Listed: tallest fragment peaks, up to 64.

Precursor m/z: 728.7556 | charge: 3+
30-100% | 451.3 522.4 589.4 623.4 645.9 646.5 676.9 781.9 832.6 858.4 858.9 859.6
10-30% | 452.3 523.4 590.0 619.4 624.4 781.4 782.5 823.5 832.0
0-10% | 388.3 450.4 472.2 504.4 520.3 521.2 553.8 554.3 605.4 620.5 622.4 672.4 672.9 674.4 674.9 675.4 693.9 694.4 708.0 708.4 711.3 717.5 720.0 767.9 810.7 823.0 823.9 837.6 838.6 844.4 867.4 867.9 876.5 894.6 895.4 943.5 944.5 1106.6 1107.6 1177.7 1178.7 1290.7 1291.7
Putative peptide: (+304.21)-TNVPNIYAIGDVTAK(+304.21)
Assignment confidence: 99%
Modified residues: a TMTpro tag on the N-terminus and a TMTpro tag on K15 | Formula: C86[13C]14H164N20[15N]4O29 | Theoretical neutral mass: 2183.2447 Da | Precursor error: +0.1 ppm | Explained intensity: 52% | Neutral mass: 2183.245 Da | Order taken from the database: T1-N2, P4-I6, D11-V12
Annotation: 451.3 is y(1), 452.3 is y(1) isotope, 520.3 is b(2), 522.4 is y(2), 523.4 is y(2) isotope, 589.4 is b(8)^2+, 605.4 is y(3)-H2O, 619.4 is b(3), 620.5 is b(3) isotope, 623.4 is y(3), 624.4 is y(3) isotope, 645.9 is b(9)^2+, 674.4 is b(10)^2+, 781.9 is b(12)^2+, 823.0 is b(13)-H2O^2+, 832.0 is b(13)^2+, 837.6 is y(5), 838.6 is y(5) isotope, 858.4 is b(14)-H2O^2+, 876.5 is y(6)-H2O, 894.6 is y(6), 895.4 is y(6) isotope, 943.5 is b(6), 944.5 is b(6) isotope, 1106.6 is b(7), 1107.6 is b(7) isotope, 1177.7 is b(8), 1178.7 is b(8) isotope, 1290.7 is b(9), 1291.7 is b(9) isotope

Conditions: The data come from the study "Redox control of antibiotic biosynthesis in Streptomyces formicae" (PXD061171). The biological source of the sample is Streptomyces formicae. Recorded for this sample: material: whole-cell biomass; medium: SFM agar; time: 5 days growth. Proteolysis was carried out with trypsin. Measured on Orbitrap Eclipse (CID). Expect fragment mass errors of up to 0.5 m/z.